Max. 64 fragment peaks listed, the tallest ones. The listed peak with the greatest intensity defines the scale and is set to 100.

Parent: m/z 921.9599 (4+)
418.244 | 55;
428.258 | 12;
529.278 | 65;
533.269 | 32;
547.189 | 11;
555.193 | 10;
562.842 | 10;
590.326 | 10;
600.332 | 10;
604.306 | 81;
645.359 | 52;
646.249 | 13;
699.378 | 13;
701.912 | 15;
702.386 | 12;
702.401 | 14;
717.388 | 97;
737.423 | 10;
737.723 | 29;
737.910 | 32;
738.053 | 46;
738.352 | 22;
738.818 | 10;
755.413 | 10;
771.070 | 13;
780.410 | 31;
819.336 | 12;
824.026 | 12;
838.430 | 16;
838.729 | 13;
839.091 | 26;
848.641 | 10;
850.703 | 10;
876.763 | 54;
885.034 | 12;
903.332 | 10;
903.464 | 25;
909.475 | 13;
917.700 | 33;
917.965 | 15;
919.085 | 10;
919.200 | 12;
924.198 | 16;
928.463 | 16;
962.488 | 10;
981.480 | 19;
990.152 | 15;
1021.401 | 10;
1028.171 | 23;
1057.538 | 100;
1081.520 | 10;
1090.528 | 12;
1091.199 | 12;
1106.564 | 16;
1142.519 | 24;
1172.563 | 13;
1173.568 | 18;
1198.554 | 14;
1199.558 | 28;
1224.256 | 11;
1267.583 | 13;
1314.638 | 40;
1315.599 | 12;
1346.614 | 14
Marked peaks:
418.244: y4
529.278: y10²⁺
533.269: y5
604.306: y6
645.359: b13²⁺
699.378: b20³⁺
701.912: b14²⁺
717.388: y7
737.423: b15²⁺
737.723: b21³⁺
738.053: b21³⁺ isotope
755.413: b8
780.410: b22³⁺
838.430: b23³⁺
876.763: b24³⁺
903.464: y8
917.700: precursor-NH3⁴⁺
990.152: b27³⁺
1057.538: y10
1172.563: y11
1173.568: y11 isotope
1198.554: y21²⁺
1314.638: b24²⁺
1346.614: y12
Candidates:
1. RQGAALASVGQLHLAWHEGLDQC(+71.04)DPGWLADGSVR, probability 0.90
PTMs: propionamide on C23; Chemical formula: C160H246N50O49S; Theoretical neutral mass: 3683.8015 Da; Intensity explained: 61%; Cleavages seen: 14 of 33; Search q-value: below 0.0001; Protein match: Neurocan core protein (NCAN, O14594); Position in protein: 282-315; Neutral mass: 3683.810 Da

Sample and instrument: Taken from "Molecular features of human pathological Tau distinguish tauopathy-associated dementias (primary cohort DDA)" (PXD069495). Species: Homo sapiens. Conditions of this sample: material: cerebral cortex; clinical group: chronic traumatic encephalopathy; extract: sarkosyl-insoluble fraction. Enzymatic digestion was performed using trypsin. Instrument | timsTOF Pro.